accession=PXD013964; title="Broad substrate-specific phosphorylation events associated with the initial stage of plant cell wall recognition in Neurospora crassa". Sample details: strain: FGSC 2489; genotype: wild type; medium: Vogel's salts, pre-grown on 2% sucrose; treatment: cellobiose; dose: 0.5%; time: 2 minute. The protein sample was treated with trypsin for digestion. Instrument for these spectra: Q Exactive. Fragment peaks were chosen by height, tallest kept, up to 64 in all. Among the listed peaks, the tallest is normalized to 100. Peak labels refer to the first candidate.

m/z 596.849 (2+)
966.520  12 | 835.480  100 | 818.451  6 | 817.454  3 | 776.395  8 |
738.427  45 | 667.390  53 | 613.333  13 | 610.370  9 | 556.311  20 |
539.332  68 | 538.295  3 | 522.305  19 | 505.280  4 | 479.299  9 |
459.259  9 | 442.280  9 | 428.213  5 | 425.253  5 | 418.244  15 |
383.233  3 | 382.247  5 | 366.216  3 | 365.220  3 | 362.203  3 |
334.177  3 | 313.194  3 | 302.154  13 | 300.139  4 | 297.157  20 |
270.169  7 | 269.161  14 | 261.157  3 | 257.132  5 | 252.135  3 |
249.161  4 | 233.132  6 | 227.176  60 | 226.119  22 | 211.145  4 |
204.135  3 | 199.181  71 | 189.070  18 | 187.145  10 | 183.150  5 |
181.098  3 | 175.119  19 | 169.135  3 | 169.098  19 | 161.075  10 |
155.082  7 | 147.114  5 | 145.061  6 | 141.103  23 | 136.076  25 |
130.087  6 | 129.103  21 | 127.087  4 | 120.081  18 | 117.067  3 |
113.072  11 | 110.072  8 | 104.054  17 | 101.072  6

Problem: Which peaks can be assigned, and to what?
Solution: 175.119 (y1), 442.280 (y4), 539.332 (y5), 610.370 (y6), 667.390 (y7), 738.427 (y8), 835.480 (y9), 418.244 (y9++), 966.520 (y10), 227.176 (b2), 425.253 (y4-NH3), 522.305 (y5-NH3), 818.451 (y9-NH3), 199.181 (a2), 127.087 (int. PG-CO), 141.103 (int. PA-CO), 155.082 (int. PG), 169.098 (int. PA), 226.119 (int. PAG), 252.135 (int. PPG), 297.157 (int. PAGA), 300.139 (int. MPA), 365.220 (int. PPGI), 104.054 (imm(M))

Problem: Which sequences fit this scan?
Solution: ILMPAGAPPGIR, 99%